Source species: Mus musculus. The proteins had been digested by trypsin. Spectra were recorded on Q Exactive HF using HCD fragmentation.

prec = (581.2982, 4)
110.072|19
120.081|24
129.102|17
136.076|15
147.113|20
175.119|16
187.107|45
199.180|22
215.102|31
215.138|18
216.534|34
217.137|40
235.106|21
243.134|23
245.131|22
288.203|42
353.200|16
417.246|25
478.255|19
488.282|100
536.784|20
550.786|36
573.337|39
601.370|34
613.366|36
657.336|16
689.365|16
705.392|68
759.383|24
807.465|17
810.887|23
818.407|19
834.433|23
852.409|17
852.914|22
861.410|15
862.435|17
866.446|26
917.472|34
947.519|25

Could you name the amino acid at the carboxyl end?
R, that is, arginine.

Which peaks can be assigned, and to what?
175.119 is y1, 288.203 is y2, 417.246 is y3, 488.282 is y4, 601.370 is y5, 862.435 is y8, 866.446 is b7, 550.786 is b9++, 657.336 is b12++, 759.383 is b14++, 810.887 is b15++, 861.410 is b16++, 852.409 is b16-H2O++, 215.138 is int(TL), 243.134 is int(EL), 110.072 is imm. H, 120.081 is imm. F, 852.914 is b16-H2O++ iso1

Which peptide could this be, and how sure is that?
PQQQREVPHVGGFGCTLAELR
Est. probability: 99%

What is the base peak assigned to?
Ion y4 is the peak at m/z 488.282: the last 4 residues (AELR), charge 1+.

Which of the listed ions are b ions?
b7, b9, b12, b14, b15 and b16.

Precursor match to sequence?
The calculated m/z equals 581.2997; accordingly, the error equals -2.7 ppm.